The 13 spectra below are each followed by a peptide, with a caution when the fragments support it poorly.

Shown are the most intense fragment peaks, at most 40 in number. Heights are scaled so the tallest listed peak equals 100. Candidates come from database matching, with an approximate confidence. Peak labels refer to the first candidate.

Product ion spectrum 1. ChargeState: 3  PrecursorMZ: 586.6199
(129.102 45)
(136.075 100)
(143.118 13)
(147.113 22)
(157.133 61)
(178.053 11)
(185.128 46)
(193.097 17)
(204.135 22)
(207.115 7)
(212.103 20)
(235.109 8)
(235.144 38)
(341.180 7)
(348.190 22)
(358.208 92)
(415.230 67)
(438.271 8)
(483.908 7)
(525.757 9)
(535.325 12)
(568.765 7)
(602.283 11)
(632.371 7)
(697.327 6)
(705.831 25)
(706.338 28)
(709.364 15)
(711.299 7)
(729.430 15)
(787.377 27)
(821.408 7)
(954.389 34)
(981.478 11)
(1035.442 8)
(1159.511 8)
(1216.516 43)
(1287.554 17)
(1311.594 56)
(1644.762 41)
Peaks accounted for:
  129.10 y(1)-H2O+
  136.08 imm(Y)
  147.11 y(1)+
  157.13 a(2)+
  185.13 b(2)+
  212.10 int. PN
  235.11 int. AY
  341.18 y(3)-NH3+
  348.19 b(3)+
  358.21 y(3)+
  525.76 y(9)-H2O++
  697.33 y(12)-NH3++
  705.83 y(12)++
  706.34 y(12)++ iso1
  981.48 y(8)+
  1311.59 y(11)+
  1644.76 y(14)+
Assignment: IAYVDQSH[Carbamidomethyl]SNIDPNK
Confidence in the match: 40%
Close rivals: IAYVDQSHSNID[Carbamidomethyl]PNK [30%]; IAYVD[Carbamidomethyl]QSHSNIDPNK [5%]; none of these [25%]

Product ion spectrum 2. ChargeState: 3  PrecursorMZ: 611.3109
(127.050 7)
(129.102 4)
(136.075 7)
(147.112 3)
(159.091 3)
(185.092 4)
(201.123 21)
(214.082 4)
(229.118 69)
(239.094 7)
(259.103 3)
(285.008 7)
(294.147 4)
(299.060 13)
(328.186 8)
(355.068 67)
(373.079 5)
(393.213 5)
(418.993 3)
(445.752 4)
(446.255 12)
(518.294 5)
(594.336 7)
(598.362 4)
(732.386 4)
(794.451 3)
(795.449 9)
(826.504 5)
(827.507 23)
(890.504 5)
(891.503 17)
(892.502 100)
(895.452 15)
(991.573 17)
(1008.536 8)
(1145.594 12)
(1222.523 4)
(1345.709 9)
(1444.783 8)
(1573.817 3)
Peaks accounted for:
  129.10 y(1)-H2O+
  136.08 imm(Y)
  147.11 y(1)+
  201.12 y(2)-NH3+
  259.10 b(2)+
  518.29 y(6)+
  732.39 y(8)+
  895.45 y(9)+
  1008.54 y(10)+
  1145.59 y(11)+
  1345.71 y(13)+
  1444.78 y(14)+
  1573.82 y(15)+
Assignment: [Carbamidomethyl]-NSEVSLHIYDVAAGTAK
Confidence in the match: 65%
Close rivals: none of these [35%]

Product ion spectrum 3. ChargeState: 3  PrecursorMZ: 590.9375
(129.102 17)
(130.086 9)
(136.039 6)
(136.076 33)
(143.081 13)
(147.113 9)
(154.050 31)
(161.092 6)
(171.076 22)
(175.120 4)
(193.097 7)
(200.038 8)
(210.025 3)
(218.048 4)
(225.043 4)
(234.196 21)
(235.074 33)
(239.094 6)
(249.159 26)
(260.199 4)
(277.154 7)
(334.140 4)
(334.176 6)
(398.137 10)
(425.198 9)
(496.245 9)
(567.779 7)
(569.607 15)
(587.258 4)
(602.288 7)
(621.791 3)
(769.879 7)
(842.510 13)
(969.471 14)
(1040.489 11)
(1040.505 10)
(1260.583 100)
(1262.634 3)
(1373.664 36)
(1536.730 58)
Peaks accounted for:
  129.10 y(1)-H2O+
  130.09 y(1)-NH3+
  136.08 imm(Y)
  147.11 y(1)+
  171.08 b(2)-CH4SO+
  235.07 b(2)+
  249.16 int. YI-CO
  277.15 int. YI
  334.14 b(3)-CH4SO+
  334.18 int. YIG
  398.14 b(3)+
  569.61 precursor-CH4SO+++
  602.29 y(9)++
  621.79 y(10)-H2O++
  969.47 y(7)+
  1040.51 y(8)+
  1260.58 y(10)+
  1373.66 y(11)+
  1536.73 y(12)+
Assignment: SM[Oxidation]YIGYAYD[Carbamidomethyl]RETTK
Confidence in the match: 40%
Close rivals: SM[Oxidation]YIGYAYDRE[Carbamidomethyl]TTK [30%]; none of these [30%]

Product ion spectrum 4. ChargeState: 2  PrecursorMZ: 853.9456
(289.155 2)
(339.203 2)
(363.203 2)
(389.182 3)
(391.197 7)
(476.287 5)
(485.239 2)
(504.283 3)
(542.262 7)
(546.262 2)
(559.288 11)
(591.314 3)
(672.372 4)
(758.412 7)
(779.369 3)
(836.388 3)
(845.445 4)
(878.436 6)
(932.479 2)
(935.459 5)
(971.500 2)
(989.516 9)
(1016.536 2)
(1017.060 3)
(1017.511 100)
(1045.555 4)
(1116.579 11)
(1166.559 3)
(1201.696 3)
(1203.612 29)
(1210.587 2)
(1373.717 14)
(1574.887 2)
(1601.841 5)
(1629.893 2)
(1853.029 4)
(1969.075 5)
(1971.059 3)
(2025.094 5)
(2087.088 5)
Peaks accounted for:
  363.20 a(4)+
  391.20 b(4)+
  476.29 a(5)+
  504.28 b(5)+
  546.26 y(4)+
  591.31 b(6)+
  672.37 b(7)-H2O+
  1017.51 y(8)+
  1116.58 y(9)+
  1203.61 y(10)+
  1373.72 y(12)+
Assignment: GYIGLSVPNFIQT[Formyl]NR
Confidence in the match: 35%
Close rivals: none of these [65%]

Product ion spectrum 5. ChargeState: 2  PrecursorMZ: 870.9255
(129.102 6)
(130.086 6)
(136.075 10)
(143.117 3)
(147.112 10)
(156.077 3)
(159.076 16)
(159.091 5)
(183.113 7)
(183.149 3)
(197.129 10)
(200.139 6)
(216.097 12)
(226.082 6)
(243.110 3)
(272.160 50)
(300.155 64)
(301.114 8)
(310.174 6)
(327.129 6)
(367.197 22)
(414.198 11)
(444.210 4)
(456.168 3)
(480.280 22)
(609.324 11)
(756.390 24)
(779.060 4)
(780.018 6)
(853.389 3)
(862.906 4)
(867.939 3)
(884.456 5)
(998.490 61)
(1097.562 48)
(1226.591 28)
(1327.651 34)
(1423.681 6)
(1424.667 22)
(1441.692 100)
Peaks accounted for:
  129.10 y(1)-H2O+
  130.09 y(1)-NH3+
  136.08 imm(Y)
  147.11 y(1)+
  216.10 int. NT
  243.11 int. NQ
  272.16 a(2)+
  300.16 b(2)+
  301.11 int. E[Carbamidomethyl]N
  310.17 y(2)+
  367.20 y(3)+
  414.20 b(3)+
  444.21 int. NTEV
  480.28 y(4)+
  609.32 y(5)+
  756.39 y(6)+
  884.46 y(7)+
  998.49 y(8)+
  1097.56 y(9)+
  1226.59 y(10)+
  1327.65 y(11)+
  1423.68 y(12)-H2O+
  1424.67 y(12)-NH3+
  1441.69 y(12)+
Assignment: LE[Carbamidomethyl]NTEVNQFELGYK
Confidence in the match: 70%
Close rivals: none of these [30%]

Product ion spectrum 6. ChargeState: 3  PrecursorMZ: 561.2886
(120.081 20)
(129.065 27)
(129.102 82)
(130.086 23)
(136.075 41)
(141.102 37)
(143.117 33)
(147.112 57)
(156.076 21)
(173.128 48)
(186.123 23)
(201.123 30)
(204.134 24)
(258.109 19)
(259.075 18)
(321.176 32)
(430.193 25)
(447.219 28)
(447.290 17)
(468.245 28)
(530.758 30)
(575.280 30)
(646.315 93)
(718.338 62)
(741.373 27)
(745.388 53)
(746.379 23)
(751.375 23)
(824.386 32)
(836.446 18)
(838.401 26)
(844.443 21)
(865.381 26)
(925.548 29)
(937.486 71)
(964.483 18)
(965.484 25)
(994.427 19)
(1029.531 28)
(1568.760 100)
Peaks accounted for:
  129.10 y(1)-H2O+
  130.09 y(1)-NH3+
  147.11 y(1)+
  173.13 a(2)+
  201.12 b(2)+
  430.19 y(3)-NH3+
  447.22 y(3)+
  575.28 y(4)+
  646.32 y(5)+
  741.37 y(13)++
  745.39 y(6)+
  838.40 b(8)+
  844.44 y(7)+
  937.49 b(9)+
  1029.53 y(9)+
  1568.76 y(14)+
Assignment: LSSDLHNAVVAQNE[Carbamidomethyl]K
Confidence in the match: 75%
Close rivals: none of these [25%]

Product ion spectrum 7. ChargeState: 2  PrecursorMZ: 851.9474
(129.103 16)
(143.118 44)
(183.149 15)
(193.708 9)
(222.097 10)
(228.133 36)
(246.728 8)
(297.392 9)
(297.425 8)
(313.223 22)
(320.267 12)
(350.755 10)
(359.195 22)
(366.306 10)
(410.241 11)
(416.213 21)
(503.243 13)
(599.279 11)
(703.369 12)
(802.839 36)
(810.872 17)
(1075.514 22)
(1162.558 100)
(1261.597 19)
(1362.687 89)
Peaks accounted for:
  129.10 y(1)-H2O+
  143.12 a(2)+
  228.13 b(3)+
  359.20 y(3)+
  503.24 y(5)+
  703.37 y(7)+
  1075.51 y(10)+
  1162.56 y(11)+
  1362.69 y(13)+
Assignment: GLGITVSSE[Carbamidomethyl]VVTGSPDK
Confidence in the match: 35%
Close rivals: none of these [65%]

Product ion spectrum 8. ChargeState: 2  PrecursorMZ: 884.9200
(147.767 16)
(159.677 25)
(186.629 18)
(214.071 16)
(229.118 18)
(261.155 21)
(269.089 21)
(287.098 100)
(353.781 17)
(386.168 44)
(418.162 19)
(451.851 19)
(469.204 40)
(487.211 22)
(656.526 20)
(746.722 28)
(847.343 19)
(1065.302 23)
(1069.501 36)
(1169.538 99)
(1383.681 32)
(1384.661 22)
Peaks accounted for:
  261.16 y(2)+
  269.09 b(3)-H2O+
  287.10 b(3)+
  386.17 b(4)+
  469.20 b(5)-H2O+
  487.21 b(5)+
  1169.54 y(10)+
  1383.68 y(12)+
Assignment: [Formyl]-GSNVTITGNYKDTENK
Confidence in the match: 40%
Close rivals: none of these [60%]

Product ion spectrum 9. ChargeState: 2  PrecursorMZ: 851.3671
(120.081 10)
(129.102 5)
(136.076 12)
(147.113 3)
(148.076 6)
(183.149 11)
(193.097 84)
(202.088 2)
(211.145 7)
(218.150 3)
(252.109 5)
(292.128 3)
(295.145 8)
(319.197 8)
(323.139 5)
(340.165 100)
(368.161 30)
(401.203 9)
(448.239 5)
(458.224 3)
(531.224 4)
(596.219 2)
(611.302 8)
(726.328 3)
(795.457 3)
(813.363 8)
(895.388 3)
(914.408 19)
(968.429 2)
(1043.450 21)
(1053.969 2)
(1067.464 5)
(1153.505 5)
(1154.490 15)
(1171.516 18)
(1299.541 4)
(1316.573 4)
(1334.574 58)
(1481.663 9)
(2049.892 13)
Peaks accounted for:
  120.08 imm(F)
  129.10 y(1)-H2O+
  136.08 imm(Y)
  147.11 y(1)+
  193.10 a(1)+
  218.15 y(2)+
  292.13 int. YQ
  319.20 y(3)+
  340.17 a(2)+
  368.16 b(2)+
  448.24 y(4)+
  531.22 b(3)+
  611.30 y(5)+
  726.33 y(6)+
  813.36 y(7)+
  914.41 y(8)+
  1043.45 y(9)+
  1153.51 y(10)-H2O+
  1154.49 y(10)-NH3+
  1171.52 y(10)+
  1316.57 y(11)-H2O+
  1334.57 y(11)+
Assignment: [Carbamidomethyl]-YFYQETSDYETAK
Confidence in the match: 60%
Close rivals: none of these [40%]

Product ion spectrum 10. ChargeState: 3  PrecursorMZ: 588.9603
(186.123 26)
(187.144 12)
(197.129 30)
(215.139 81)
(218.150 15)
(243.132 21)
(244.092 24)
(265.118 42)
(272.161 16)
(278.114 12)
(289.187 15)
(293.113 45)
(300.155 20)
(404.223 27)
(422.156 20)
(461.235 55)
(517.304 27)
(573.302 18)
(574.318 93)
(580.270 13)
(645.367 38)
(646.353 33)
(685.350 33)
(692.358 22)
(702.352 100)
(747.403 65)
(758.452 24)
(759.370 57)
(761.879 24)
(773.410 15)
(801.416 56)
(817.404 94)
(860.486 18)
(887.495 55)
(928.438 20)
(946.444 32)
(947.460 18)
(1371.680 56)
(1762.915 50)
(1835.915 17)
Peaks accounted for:
  186.12 int. GK
  215.14 a(2)+
  218.15 y(2)+
  243.13 b(2)+
  244.09 int. DQ
  265.12 int. YE-CO
  272.16 a(3)+
  289.19 y(3)+
  293.11 int. YE
  300.16 b(3)+
  461.24 y(4)+
  573.30 b(5)-H2O+
  574.32 y(5)+
  685.35 y(6)-NH3+
  702.35 b(6)-H2O+
  761.88 y(13)++
  801.42 b(7)-H2O+
  817.40 y(7)+
  928.44 y(8)-H2O+
  946.44 y(8)+
Assignment: ELGKYEVEDQID[Carbamidomethyl]AAK
Confidence in the match: 75%
Close rivals: none of these [25%]

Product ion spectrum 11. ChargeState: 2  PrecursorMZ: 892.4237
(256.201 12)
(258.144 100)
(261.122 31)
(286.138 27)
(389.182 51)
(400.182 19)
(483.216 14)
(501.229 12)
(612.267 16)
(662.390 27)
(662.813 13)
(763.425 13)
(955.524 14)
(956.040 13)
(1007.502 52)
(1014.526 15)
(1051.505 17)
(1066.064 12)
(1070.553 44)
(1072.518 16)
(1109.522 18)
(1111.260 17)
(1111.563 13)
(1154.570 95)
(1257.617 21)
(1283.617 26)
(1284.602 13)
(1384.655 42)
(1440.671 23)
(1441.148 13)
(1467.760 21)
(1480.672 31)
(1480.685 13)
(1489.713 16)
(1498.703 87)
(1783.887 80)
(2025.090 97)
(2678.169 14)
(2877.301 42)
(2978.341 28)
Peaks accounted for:
  258.14 a(2)+
  261.12 int. PY
  286.14 b(2)+
  400.18 b(3)+
  483.22 b(4)-H2O+
  501.23 b(4)+
  612.27 b(5)-H2O+
  662.39 y(6)+
  763.43 y(7)+
  1007.50 y(9)+
  1154.57 y(10)+
  1283.62 y(11)+
  1384.66 y(12)+
  1480.69 y(13)-H2O+
  1498.70 y(13)+
Assignment: D[Carbamidomethyl]INTEFDETPYALAK
Confidence in the match: 45%
Close rivals: [Carbamidomethyl]-DINTEFDETPYALAK [30%]; none of these [25%]

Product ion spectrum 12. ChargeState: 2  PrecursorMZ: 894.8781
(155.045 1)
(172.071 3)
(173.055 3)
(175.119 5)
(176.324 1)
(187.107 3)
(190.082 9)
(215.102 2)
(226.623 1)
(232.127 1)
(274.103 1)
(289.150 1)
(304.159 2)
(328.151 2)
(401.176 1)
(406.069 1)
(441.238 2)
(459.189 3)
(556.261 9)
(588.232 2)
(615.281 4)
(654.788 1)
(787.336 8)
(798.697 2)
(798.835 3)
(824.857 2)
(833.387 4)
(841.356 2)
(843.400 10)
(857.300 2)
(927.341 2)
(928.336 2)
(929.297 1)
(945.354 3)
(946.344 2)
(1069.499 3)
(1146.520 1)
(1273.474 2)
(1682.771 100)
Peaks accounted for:
  172.07 y(2)-H2O+
  173.06 y(2)-NH3+
  190.08 y(2)+
  274.10 b(3)+
  289.15 y(3)+
  459.19 b(5)+
  588.23 b(6)+
  857.30 b(9)-NH3+
  927.34 b(10)-H2O+
  928.34 b(10)-NH3+
  945.35 b(10)+
Assignment: SDAANENGDAPTEIDVNG
Confidence in the match: 90%
Close rivals: -
Modifications: none
Termini: one end was not made by the enzyme
Stretches of unproven order: S1-A3, A4-N5, N7-A10, P11-D15, N17-G18

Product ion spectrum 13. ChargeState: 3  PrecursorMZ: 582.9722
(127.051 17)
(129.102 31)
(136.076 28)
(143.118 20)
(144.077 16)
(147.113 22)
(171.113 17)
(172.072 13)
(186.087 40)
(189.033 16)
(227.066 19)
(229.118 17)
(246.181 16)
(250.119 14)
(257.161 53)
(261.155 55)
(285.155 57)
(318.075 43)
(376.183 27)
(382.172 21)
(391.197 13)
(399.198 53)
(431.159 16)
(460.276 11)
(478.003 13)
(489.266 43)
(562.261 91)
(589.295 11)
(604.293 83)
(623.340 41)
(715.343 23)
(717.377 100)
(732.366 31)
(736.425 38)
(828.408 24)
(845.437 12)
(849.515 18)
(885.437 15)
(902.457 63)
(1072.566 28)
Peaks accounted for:
  129.10 y(1)-H2O+
  136.08 imm(Y)
  143.12 int. IG-CO
  144.08 a(1)+
  147.11 y(1)+
  171.11 int. IG
  172.07 b(1)+
  186.09 int. GQ
  229.12 int. LD
  257.16 a(2)+
  261.16 y(2)+
  285.16 b(2)+
  376.18 y(3)+
  382.17 b(3)-NH3+
  391.20 int. LNY
  399.20 b(3)+
  489.27 y(4)+
  562.26 b(4)+
  604.29 y(5)+
  715.34 b(6)-NH3+
  717.38 y(6)+
  732.37 b(6)+
  828.41 y(7)-NH3+
  885.44 b(8)-NH3+
  1072.57 y(10)+
Assignment: [Carbamidomethyl]-NLNYIGLGQLDLDNK
Confidence in the match: 90%
Close rivals: -
Modifications: carbamidomethylation on the N-terminus
Stretches of unproven order: L7-Q9

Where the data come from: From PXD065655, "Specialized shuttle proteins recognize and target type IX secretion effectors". Sample origin: Flavobacterium johnsoniae. Protease: trypsin. Instrument = Q Exactive Plus. Peaks come from MaxQuant's processed lists, in which most multiply charged fragments are given as 1+.